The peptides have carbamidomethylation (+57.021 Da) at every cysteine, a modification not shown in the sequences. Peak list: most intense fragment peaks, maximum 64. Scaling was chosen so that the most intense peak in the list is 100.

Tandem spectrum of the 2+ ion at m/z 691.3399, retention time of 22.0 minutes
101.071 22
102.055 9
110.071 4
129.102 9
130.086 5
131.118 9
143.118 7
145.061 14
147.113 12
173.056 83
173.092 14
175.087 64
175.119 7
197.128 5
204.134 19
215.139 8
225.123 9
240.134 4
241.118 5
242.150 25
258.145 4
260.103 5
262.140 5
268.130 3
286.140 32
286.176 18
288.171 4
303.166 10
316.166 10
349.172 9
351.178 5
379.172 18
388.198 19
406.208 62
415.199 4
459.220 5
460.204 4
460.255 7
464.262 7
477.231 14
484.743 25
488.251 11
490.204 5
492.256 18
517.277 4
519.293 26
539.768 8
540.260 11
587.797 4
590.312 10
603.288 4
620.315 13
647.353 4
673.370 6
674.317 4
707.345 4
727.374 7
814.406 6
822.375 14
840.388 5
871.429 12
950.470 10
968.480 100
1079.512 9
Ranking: {"(+43.01)-ELQPGSHIQSDK": "confident"}
Mods: carbamylation on the N-terminus | Chemical formula: C57H92N18O22 | Calculated monoisotopic mass: 1380.6634 Da | Bonds covered: 11 of 11 | Organism: Homo sapiens | Observed mass: 1380.665 Da
Annotation: immonium Q = 101.071 | immonium E = 102.055 | immonium H = 110.071 | y1-H2O = 129.102 | y1-NH3 = 130.086 | a1 = 145.061 | y1 = 147.113 | b1 = 173.056 | LQ internal = 242.150 | a2 = 258.145 | y2 = 262.140 | b2-H2O = 268.130 | b2 = 286.140 | y3 = 349.172 | PGSH internal = 379.172 | y4-H2O = 459.220 | y4-NH3 = 460.204 | y4 = 477.231 | y9^2+ = 484.743 | PGSHI internal = 492.256 | y10-H2O^2+ = 539.768 | y10-NH3^2+ = 540.260 | y5 = 590.312 | PGSHIQ internal = 620.315 | y6 = 727.374 | y7 = 814.406 | y8 = 871.429 | y9-H2O = 950.470 | y9 = 968.480 | y10-NH3 = 1079.512

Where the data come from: Material from Homo sapiens was analysed. Recorded for this sample: clinical group: histologically normal; time: adult; material: kidney; extract: basic reversed-phase peptide fractionation; method: basic reversed-phase fractionation, LTQ Orbitrap Velos; fraction: 10. Digestion was done with trypsin. Fragmentation used: HCD.